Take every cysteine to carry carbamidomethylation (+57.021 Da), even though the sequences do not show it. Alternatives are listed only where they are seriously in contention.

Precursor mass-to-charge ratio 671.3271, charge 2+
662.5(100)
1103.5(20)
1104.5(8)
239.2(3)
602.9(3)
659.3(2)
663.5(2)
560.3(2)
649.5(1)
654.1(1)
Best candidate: HTPEIEQICSK (about even)
Ion assignments: [(1103.5, "y9"), (602.9, "y10++ +T"), (239.2, "b2 +HT"), (560.3, "b5-H2O"), (662.5, "prec-H2O++"), (1104.5, "y9 13C")]

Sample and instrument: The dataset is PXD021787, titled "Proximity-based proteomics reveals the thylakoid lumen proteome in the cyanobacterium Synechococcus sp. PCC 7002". The study's record names Synechococcus sp. and Picosynechococcus sp. PCC 7002. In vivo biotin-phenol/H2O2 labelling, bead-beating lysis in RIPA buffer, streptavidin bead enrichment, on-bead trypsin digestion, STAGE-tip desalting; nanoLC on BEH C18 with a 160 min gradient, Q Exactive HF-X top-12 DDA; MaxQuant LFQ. Conditions of this sample: strain: PCC 7002; material: cells; medium: A+ medium, 37 °C, continuous light; treatment: biotin-phenol 2.5 mM 30 min then H2O2 10 mM 1 min (APEX2 labelling); extract: streptavidin enrichment of biotinylated proteins, on-bead trypsin digest. Enzyme used for proteolysis: trypsin. Acquired on Q Exactive HF-X. The fragment scans are low resolution (about ±0.5 m/z).